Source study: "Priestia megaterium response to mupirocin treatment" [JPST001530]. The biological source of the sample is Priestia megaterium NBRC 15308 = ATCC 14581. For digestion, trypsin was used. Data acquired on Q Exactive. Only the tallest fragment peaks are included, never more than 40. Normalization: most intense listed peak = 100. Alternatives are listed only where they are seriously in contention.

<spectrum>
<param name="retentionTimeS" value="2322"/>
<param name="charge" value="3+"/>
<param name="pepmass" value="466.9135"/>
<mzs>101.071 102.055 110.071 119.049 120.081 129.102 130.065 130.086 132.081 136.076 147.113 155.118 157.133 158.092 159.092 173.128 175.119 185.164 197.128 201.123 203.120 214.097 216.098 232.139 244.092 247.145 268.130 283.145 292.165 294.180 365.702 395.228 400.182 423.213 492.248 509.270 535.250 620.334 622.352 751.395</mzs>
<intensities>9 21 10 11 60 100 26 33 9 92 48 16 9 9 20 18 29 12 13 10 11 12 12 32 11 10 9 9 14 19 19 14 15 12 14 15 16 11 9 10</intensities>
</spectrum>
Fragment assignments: 129.102: y1-H2O, 136.076: imm Y, 120.081: imm F, 147.113: y1, 130.086: y1-NH3, 102.055: imm E, 294.180: y2, 535.250: b4, 509.270: y4, 292.165: b2, 395.228: y3, 492.248: y4-NH3, 216.098: NT internal, 244.092: QD internal, 751.395: y6, 622.352: y5, 268.130: b4(2+), 101.071: imm Q
Top candidate: YKQDIELNTFK
Confidence: almost certain
Mass error: -0.3 ppm
Bond coverage: 8 of 10
Protein's organism: Priestia megaterium